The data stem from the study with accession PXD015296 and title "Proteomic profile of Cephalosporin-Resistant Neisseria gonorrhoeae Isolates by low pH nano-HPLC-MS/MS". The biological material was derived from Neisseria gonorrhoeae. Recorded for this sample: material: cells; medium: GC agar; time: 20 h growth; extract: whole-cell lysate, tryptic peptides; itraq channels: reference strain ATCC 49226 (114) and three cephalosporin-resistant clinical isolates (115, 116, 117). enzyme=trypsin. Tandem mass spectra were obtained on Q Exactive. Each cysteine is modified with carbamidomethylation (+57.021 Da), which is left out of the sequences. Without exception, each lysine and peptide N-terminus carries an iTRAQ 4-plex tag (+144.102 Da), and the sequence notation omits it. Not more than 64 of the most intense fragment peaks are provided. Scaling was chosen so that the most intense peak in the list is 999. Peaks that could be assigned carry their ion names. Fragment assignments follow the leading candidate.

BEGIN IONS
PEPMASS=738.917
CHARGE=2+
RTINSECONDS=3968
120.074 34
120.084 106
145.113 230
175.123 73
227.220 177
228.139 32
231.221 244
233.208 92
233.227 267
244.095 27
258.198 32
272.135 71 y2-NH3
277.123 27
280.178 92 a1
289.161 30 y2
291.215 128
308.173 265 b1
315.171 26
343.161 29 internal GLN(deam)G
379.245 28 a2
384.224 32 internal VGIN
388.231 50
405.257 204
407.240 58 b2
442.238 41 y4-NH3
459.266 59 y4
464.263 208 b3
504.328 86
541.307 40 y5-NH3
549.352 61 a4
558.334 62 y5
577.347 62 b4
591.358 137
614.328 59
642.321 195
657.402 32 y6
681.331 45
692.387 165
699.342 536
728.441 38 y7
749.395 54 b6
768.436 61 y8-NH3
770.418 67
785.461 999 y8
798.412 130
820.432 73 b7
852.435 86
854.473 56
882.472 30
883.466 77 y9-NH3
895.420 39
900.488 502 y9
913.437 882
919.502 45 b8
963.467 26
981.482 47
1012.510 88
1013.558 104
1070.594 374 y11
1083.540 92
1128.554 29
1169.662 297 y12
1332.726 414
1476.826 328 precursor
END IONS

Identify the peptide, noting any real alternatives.
YVGLN(deam)GAVVGINR (99%)

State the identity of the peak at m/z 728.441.
m/z 728.441 is y7: the last 7 residues (AVVGINR), charge 1+.